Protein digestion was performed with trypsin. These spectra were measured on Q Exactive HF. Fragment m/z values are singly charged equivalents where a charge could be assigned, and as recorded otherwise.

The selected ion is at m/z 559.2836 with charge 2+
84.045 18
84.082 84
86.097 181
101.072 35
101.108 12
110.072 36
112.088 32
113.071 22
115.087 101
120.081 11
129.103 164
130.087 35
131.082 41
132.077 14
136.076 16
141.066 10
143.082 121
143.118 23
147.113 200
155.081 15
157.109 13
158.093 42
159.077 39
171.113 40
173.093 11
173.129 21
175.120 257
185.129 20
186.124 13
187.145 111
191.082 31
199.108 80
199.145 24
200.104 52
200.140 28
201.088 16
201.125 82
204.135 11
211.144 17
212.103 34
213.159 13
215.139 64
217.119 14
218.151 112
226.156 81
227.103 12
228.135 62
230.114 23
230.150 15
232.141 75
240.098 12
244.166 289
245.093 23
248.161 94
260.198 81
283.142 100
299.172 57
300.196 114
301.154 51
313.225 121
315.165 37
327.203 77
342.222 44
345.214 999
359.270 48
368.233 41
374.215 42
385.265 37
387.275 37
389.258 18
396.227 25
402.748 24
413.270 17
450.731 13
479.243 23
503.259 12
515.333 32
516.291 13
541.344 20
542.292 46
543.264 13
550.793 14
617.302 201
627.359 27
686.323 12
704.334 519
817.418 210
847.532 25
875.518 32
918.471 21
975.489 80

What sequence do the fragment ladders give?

In neutral form, the 2+ precursor at m/z 559.2836 has a mass of 1116.553 Da.

y ladder (C-terminus first), start = water + proton (19.018):
y1 175.120: +156.102 = R
y3 374.215: +199.095 = maybe A + Q; order not shown
y4 503.259: +129.044 = E
y 617.302: +114.043 = possibly N, or G + G
y 704.334: +87.032 = S
y 817.418: +113.084 = L/I
y 918.471: +101.053 = T
y 975.489: +57.018 = G
Beyond the last y ion, up to the whole peptide (MH+): 142.07 = possibly A + A

For the b series, read from the N-terminus and start from a proton (1.007):
b2 143.082: +142.075 = possibly A + A
b3 200.104: +57.022 = G
b4 301.154: +101.050 = T

Partial sequence: <gap 142.075>GTLS<gap 114.043>E<gap 199.095>R. Read L as L or I.

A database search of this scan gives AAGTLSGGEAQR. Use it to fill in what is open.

The gap of 142.075 is AA, calculated 142.074.
The gap of 114.043 is GG, calculated 114.043.
The gap of 199.095 is AQ, calculated 199.096.
Its calculated mass is 1116.552 Da, and the precursor gives 1116.553.

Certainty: confident, 99%
Ion assignments: y7 at 704.334; y1 at 175.120; y8 at 817.418; y6 at 617.302; immonium L/I at 86.097; b2 at 143.082; a2 at 115.087; b4-H2O at 283.142; y10 at 975.489; b3 at 200.104; b4 at 301.154; y1-NH3 at 158.093; y3 at 374.215; int(LSGG) at 315.165; immonium Q at 101.072; int(AGT-H2O) at 212.103; immonium R-NH3 at 112.088; b5-H2O at 396.227; int(AGT) at 230.114; y10-H2O(2+) at 479.243; y9 at 918.471; immonium E-H2O at 84.045; y1-H2O at 157.109; y9-H2O(2+) at 450.731; y4 at 503.259; y7-H2O at 686.323